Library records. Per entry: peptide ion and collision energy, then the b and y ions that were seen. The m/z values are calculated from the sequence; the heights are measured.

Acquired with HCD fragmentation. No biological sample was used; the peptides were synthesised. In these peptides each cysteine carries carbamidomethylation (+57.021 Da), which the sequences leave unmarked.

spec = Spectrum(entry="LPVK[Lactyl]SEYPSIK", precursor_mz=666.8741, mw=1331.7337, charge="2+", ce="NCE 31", peak_mz=[147.113, 211.144, 260.197, 310.213, 347.229, 363.705, 412.213, 444.282, 445.237, 510.329, 512.271, 561.806, 597.361, 607.345, 610.332, 726.403, 736.388, 823.420, 889.467, 986.519, 1023.536, 1073.551, 1122.604, 1186.635, 1219.657], intensity=[33, 34, 11, 8, 5, 1, 2, 40, 2, 10, 4, 5, 2, 15, 100, 6, 7, 48, 13, 1, 48, 7, 24, 1, 8], annotation=["y1", "b2", "y2", "b3", "y3", "b6^2", "y7^2", "y4", "b7^2", "b4", "y8^2", "y9^2", "b5", "y5", "y10^2", "b6", "y6", "y7", "b7", "b8", "y8", "b9", "y9", "b10", "y10"])

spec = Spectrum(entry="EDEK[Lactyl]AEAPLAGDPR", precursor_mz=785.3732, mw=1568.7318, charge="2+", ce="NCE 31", peak_mz=[175.119, 245.077, 272.172, 387.199, 444.220, 515.257, 574.235, 628.341, 645.273, 649.791, 720.852, 725.394, 796.431, 925.474, 942.405, 996.511, 1126.526, 1196.627], intensity=[38, 3, 100, 2, 12, 3, 11, 1, 1, 2, 8, 31, 11, 26, 1, 21, 1, 6], annotation=["y1", "b2", "y2", "y3", "y4", "y5", "b4", "y6", "b5", "b12^2", "y13^2", "y7", "y8", "y9", "b8", "y10", "b10", "y11"])

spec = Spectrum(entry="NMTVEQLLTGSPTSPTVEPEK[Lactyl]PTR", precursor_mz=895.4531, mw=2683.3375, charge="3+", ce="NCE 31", peak_mz=[175.119, 246.091, 347.138, 373.219, 400.219, 464.740, 573.336, 575.249, 613.325, 656.841, 702.378, 703.308, 755.891, 799.431, 816.392, 878.442, 928.473, 929.476, 1027.542, 1030.524, 1087.545, 1128.589, 1156.570, 1174.577, 1225.642, 1271.630, 1312.674, 1413.722, 1459.710, 1510.775], intensity=[12, 18, 9, 29, 12, 2, 12, 5, 16, 3, 7, 4, 12, 100, 21, 9, 26, 21, 18, 5, 3, 11, 7, 4, 55, 1, 7, 4, 1, 7], annotation=["y1", "b2", "b3", "y3", "y6^2", "y7^2", "y4", "b5", "y10^2", "y11^2", "y5", "b6", "y13^2", "y6", "b7", "y16^2", "y7", "b8", "y8", "b9", "b10", "y9", "b21^2", "b11", "y10", "b12", "y11", "y12", "b14", "y13"])